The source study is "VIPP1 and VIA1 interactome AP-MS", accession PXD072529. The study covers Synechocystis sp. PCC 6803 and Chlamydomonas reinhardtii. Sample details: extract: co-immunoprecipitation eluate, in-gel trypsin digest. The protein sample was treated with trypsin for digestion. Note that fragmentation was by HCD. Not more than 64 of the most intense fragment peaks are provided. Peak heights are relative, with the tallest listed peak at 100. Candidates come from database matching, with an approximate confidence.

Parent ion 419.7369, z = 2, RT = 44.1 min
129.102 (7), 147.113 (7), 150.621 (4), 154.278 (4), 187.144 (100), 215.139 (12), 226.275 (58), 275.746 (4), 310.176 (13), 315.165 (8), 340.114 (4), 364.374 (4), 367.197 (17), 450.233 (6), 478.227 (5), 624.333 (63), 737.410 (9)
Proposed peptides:
- TLGSLGYK: 0.99
Mods: none; Chemical formula: C38H63N9O12; Calculated monoisotopic mass: 837.4596 Da; Mass error: -0.4 ppm; Share of listed intensity explained: 70%; Bond coverage: 4 of 7; Observed mass: 837.459 Da; Order not shown by the fragments: T1-L2, G3-L5
Annotation: 129.102: y1-H2O; 147.113: y1; 187.144: a2; 215.139: b2; 310.176: y2; 315.165: internal-GSLG; 367.197: y3; 624.333: y6